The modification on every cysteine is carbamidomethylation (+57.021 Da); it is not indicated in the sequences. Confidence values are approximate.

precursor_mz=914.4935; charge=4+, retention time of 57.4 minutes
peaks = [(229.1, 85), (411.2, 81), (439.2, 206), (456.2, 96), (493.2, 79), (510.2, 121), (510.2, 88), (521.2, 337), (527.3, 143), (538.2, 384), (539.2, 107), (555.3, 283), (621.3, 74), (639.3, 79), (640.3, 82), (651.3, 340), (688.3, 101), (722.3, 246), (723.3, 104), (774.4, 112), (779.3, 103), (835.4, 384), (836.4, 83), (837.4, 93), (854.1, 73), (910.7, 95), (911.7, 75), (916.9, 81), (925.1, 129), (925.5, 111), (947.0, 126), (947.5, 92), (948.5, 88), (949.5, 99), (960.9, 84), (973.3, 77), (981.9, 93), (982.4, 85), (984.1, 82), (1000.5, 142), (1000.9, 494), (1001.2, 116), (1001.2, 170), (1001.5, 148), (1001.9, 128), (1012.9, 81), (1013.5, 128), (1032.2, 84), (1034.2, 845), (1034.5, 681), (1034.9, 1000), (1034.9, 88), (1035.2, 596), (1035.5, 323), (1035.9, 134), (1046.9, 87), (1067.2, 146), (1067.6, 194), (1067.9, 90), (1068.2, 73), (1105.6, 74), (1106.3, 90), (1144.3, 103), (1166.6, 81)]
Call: GGLNNVTGGLWLTDVAHHHLALAVLFILAGHM(ox)YK (90%)
Molecular formula: C169H260N46O43S
Intensity explained: 37%
Backbone bonds with an ion: 9 of 33
Neutral mass: 3653.945 Da
Ion assignments:
651.3: y5
722.3: y6
835.4: y7
925.1: y24^3
1000.9: y27^3
1034.2: y28^3
1105.6: y30^3
456.2: b5
555.3: b6
1046.9: b20^2
538.2: b6-NH3
639.3: b7-NH3
527.3: a6
439.2: b5-NH3 or y3-H2O
1067.2: b31^3 or y29^3
539.2: b6-NH3 M+1
723.3: y6 M+1
836.4: y7 M+1

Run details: Sample origin: Euglena gracilis. Sample conditions: strain: NIES-48; material: cells; treatment: aerobic; medium: nitrogen-free modified Cramer-Myers medium pH 3.5; extract: K-epsilon-GG ubiquitin remnant peptide enrichment; method: timsTOF HT, 60 min gradient, DDA. enzyme=trypsin. Expect fragment mass errors of up to 0.5 m/z.